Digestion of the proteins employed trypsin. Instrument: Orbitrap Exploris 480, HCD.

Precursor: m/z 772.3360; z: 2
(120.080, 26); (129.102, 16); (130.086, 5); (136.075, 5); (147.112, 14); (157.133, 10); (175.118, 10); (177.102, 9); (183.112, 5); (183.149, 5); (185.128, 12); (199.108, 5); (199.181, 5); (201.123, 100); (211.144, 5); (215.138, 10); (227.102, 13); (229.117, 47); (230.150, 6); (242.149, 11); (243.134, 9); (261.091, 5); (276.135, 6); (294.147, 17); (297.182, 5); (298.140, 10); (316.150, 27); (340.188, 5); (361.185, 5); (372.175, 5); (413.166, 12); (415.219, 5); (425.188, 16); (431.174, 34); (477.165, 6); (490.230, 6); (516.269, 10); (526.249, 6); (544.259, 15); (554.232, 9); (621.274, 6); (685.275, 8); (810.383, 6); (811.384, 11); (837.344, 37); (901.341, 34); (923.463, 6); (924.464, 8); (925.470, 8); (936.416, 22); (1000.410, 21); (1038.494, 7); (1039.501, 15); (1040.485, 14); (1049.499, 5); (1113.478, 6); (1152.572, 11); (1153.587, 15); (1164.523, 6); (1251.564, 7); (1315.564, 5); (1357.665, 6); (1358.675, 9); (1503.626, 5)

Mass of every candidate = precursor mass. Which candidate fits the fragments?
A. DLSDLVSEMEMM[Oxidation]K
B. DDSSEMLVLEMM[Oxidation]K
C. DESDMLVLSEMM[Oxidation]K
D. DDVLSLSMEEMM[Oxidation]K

A, peptide DLSDLVSEMEMM[Oxidation]K. Compare the matched b and y ions: 12 for A, 4 for B, 4 for C and 5 for D.

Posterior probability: 98%
Interpreted peaks: y1-H2O (129.102) | y1-NH3 (130.086) | y1 (147.112) | a2 (201.123) | b2 (229.117) | y2-CH4SO (230.150) | int. EM (261.091) | y2-H2O (276.135) | y2 (294.147) | b3-H2O (298.140) | b3 (316.150) | b4-H2O (413.166) | int. SDLV (415.219) | y3 (425.188) | b4 (431.174) | int. SEME (477.165) | y4-CH4SO (490.230) | b5-H2O (526.249) | b5 (544.259) | y4 (554.232) | y5-CH4SO (621.274) | y5 (685.275) | y7-CH4SO (837.344) | y7 (901.341) | y8-CH4SO (936.416) | y8 (1000.410) | y9-CH4SO (1049.499) | y10-CH4SO (1164.523) | y11 (1315.564)